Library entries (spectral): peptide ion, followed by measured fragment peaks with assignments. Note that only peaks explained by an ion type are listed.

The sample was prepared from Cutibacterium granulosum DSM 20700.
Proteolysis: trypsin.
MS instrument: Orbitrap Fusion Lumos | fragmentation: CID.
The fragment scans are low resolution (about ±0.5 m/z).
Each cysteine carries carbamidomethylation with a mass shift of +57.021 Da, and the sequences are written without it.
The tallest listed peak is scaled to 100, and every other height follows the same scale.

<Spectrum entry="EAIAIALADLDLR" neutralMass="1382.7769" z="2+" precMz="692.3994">
<mz_array>288.2 314.1 367.2 385.2 403.2 404.2 470.2 480.3 481.2 498.3 516.3 551.3 569.3 592.4 613.4 631.4 632.4 654.4 664.4 682.4 702.5 703.4 753.5 754.4 815.5 816.5 886.6 887.6 981.6 999.6 1070.7 1071.8 1209.6</mz_array>
<intensity_array>16 18 14 34 39 8 12 16 6 27 19 12 25 7 9 67 17 13 11 51 100 30 56 16 46 15 75 36 16 25 17 14 11</intensity_array>
<assignment>"y2" "b3" "b4-H2O" "b4" "y3" "y3 isotope" "a5" "b5-H2O" "b5-H2O isotope" "b5" "y4" "b6-H2O" "b6" "y11++" "y5-H2O" "y5" "y5 isotope" "a7" "b7-H2O" "b7" "y6" "y6 isotope" "b8" "b8 isotope" "y7" "y7 isotope" "y8" "y8 isotope" "b10" "y9" "y10" "y10 isotope" "b12"</assignment>
</Spectrum>
How sure: 99%

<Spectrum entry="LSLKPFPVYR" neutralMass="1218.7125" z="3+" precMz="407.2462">
<mz_array>173.1 201.1 267.7 296.2 338.2 343.9 392.4 437.3 438.2 441.9 453.9 510.5 534.4 535.3 554.0 686.5 687.5 778.5 779.5</mz_array>
<intensity_array>12 22 36 4 23 14 21 23 5 8 6 94 32 9 100 25 8 16 7</intensity_array>
<assignment>"a2" "b2" "y4++" "b3-H2O" "y2" "b6++" "b7++" "y3" "y3 isotope" "b8++" "y7++" "y8++" "y4" "y4 isotope" "y9++" "b6" "b6 isotope" "y6" "y6 isotope"</assignment>
</Spectrum>
How sure: 99%

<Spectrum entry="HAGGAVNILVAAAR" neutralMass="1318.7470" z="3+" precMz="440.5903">
<mz_array>246.1 317.2 357.5 360.8 388.2 389.3 417.4 466.9 487.3 488.3 493.3 502.5 538.0 600.4 601.4 607.3 608.3 713.6 714.5 720.4 721.4 833.5 834.5</mz_array>
<intensity_array>9 23 5 22 38 6 49 48 100 18 4 29 11 35 6 16 4 3 2 19 7 6 2</intensity_array>
<assignment>"y2" "y3" "y7++" "b8++" "y4" "y4 isotope" "b9++" "b10++" "y5" "y5 isotope" "b6" "b11++" "b12++" "y6" "y6 isotope" "b7" "b7 isotope" "y7" "y7 isotope" "b8" "b8 isotope" "b9" "b9 isotope"</assignment>
</Spectrum>
How sure: 99%

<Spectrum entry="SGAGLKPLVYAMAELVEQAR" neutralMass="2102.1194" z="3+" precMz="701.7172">
<mz_array>246.2 374.2 375.2 386.3 486.2 503.3 504.3 514.2 584.3 593.4 602.3 603.4 715.4 751.7 801.3 844.5 865.5 929.8 944.6 965.4 986.6 1262.6</mz_array>
<intensity_array>10 32 9 7 11 100 28 13 11 6 86 34 31 51 61 28 23 34 13 42 6 7</intensity_array>
<assignment>"y2" "y3" "y3 isotope" "b5" "y4-NH3 or a6" "y4" "y4 isotope" "b6" "y5-H2O" "b7-H2O" "y5" "y5 isotope" "y6" "b15++" "b16++" "y7" "b17++" "b18++" "y17++" "b19++" "b10" "y11-H2O"</assignment>
</Spectrum>
How sure: 99%